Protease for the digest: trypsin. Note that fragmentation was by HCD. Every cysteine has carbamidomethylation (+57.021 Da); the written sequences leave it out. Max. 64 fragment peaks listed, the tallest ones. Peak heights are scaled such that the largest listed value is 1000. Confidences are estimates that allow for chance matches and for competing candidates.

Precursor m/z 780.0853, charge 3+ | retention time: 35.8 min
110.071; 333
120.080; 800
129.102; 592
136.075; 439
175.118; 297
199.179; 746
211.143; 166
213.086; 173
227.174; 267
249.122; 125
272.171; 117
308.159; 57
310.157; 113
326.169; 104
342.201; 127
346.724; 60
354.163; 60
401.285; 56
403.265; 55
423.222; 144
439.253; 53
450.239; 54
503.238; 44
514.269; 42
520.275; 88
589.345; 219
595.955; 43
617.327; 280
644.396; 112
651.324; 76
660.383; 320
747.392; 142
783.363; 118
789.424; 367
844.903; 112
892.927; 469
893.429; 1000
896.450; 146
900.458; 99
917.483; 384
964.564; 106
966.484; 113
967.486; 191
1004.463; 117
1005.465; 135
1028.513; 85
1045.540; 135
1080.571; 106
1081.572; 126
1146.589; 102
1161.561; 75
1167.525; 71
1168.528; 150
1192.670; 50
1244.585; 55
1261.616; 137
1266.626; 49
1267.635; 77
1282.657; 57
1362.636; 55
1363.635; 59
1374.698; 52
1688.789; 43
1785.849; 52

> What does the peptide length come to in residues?
The peptide has 20 residues.

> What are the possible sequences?
FPHDKLLLLDTQQEAGMLLR (confidence 0.99)

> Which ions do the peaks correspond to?
175.118 y1, 401.285 y3, 589.345 y5, 660.383 y6, 789.424 y7, 917.483 y8, 1045.540 y9, 1146.589 y10, 1261.616 y11, 1374.698 y12, 964.564 b8, 1192.670 b10, 900.458 y8-NH3, 450.239 y8-H2O(2+), 1028.513 y9-NH3, 514.269 y9-H2O(2+), 1244.585 y11-NH3, 342.201 int(LLD), 110.071 imm H, 120.080 imm F

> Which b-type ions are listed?
b8 and b10.

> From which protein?
Pre-rRNA-processing protein TSR1 homolog (TSR1, Q2NL82), residues 215 to 234.

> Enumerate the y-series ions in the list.
y1, y3, y5, y6, y7, y8, y9, y10, y11 and y12.